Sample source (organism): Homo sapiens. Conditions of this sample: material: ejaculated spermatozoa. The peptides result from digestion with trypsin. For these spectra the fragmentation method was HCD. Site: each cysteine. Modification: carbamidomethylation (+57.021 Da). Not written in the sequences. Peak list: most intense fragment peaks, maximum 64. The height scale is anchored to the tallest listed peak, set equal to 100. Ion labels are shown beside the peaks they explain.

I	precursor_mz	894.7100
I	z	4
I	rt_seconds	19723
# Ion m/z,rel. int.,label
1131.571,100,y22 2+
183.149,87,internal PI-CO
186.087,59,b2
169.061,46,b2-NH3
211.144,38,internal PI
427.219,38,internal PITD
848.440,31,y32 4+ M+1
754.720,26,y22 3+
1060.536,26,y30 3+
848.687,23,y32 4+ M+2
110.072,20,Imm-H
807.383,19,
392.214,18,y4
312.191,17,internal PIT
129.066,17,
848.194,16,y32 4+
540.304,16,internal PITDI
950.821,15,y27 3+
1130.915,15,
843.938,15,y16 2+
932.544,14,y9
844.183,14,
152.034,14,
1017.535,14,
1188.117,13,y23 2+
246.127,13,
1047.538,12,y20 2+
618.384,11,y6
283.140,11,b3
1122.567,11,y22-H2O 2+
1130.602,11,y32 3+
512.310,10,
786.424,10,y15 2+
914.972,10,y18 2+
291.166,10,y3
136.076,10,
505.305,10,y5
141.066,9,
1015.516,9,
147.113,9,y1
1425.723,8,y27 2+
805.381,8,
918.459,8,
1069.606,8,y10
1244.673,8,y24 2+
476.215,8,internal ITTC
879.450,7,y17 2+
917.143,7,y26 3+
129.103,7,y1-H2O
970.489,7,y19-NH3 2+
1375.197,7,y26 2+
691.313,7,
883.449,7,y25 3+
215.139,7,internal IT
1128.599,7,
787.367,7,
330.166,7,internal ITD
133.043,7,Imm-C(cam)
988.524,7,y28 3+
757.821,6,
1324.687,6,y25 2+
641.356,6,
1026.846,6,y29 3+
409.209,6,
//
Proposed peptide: GQPITDITTCLIPAHQAADLSSNTHSQVLLTGSK at M+1
Match probability: 0.90
Modifications: only the fixed ones
Chemical formula: C152H252N44O53S
Theoretical neutral mass: 3573.8097 Da
Protein match: IQ domain-containing protein N (IQCN, Q9H0B3)
Order not shown by the fragments: G1-Q2, P13-A14, H15-Q16, L20-T24, S26-V28, G32-S33